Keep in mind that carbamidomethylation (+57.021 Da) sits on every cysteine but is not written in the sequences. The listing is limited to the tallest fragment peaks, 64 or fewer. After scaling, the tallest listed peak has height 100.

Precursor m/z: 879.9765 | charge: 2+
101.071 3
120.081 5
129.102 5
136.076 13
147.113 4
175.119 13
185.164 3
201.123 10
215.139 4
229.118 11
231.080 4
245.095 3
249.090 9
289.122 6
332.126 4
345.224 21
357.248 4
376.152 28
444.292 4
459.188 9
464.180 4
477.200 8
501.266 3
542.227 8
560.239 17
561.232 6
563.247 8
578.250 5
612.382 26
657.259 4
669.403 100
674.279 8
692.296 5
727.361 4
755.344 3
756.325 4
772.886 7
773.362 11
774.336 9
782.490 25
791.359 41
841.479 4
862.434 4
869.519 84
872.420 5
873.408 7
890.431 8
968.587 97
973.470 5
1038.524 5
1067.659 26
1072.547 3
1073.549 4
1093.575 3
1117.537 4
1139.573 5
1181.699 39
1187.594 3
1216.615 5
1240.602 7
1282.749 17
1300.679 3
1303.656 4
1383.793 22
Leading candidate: DIM(+15.99)TTNVVSIGPAVGIR (high, 99%)
Modifications: oxidation on M3
Molecular formula: C75H131N21O25S
Calculated monoisotopic mass: 1757.9346 Da
Matched intensity: 80%
Bond coverage: 13 of 16
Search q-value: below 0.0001
Neutral mass: 1757.938 Da
Order not shown by the fragments: D1-I2, P12-A13, G15-I16
Peak assignments:
175.119: y1
345.224: y3
444.292: y4
612.382: y6
669.403: y7
782.490: y8
869.519: y9
968.587: y10
1067.659: y11
1181.699: y12
1282.749: y13
1383.793: y14
229.118: b2
376.152: b3
477.200: b4
578.250: b5
692.296: b6
791.359: b7
890.431: b8
459.188: b4-H2O
560.239: b5-H2O
674.279: b6-H2O
727.361: b7-CH4SO
774.336: b7-NH3
872.420: b8-H2O
873.408: b8-NH3
201.123: a2
862.434: a8
231.080: internal-M(+15.99)T-H2O
249.090: internal-M(+15.99)T
464.180: internal-M(+15.99)TTN

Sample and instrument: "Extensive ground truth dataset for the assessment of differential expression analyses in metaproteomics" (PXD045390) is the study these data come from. The protein sample was treated with trypsin for digestion. Instrument = Orbitrap Exploris 480; fragmentation = HCD.